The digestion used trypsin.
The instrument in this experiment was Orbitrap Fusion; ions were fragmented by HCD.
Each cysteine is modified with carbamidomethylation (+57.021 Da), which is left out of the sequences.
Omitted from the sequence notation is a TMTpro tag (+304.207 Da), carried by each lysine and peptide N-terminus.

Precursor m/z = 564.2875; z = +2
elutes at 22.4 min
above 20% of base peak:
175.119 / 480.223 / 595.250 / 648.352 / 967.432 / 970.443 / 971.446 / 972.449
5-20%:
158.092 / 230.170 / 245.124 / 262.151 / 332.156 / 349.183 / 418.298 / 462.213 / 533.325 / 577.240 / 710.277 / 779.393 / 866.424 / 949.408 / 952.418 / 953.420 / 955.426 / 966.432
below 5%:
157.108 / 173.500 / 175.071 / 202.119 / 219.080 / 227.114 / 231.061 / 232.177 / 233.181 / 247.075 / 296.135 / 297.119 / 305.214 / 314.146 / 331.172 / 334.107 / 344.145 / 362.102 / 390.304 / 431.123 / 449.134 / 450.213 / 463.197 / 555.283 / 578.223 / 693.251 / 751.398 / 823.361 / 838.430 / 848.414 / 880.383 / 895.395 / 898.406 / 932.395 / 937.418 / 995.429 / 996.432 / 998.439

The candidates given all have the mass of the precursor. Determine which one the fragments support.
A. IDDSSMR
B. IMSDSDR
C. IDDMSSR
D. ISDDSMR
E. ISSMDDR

C, peptide IDDMSSR.

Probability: 0.99
Labelled peaks: 480.223 [y4], 595.250 [y5], 648.352 [b3], 175.119 [y1], 158.092 [y1-NH3], 533.325 [b2], 245.124 [y2-NH3], 332.156 [y3-NH3], 779.393 [b4], 262.151 [y2], 462.213 [y4-H2O], 349.183 [y3], 418.298 [b1], 710.277 [y6], 866.424 [b5], 577.240 [y5-H2O], 305.214 [intact tag], 555.283 [prec-H2O++], 463.197 [y4-NH3], 578.223 [y5-NH3], 390.304 [a1], 848.414 [b5-H2O], 219.080 [internal MS], 693.251 [y6-NH3], 449.134 [internal DDMS], 175.071 [internal SS], 247.075 [internal DM], 751.398 [a4], 838.430 [a5], 331.172 [y3-H2O], 362.102 [internal DDM], 157.108 [y1-H2O], 231.061 [internal DD], 334.107 [internal DMS]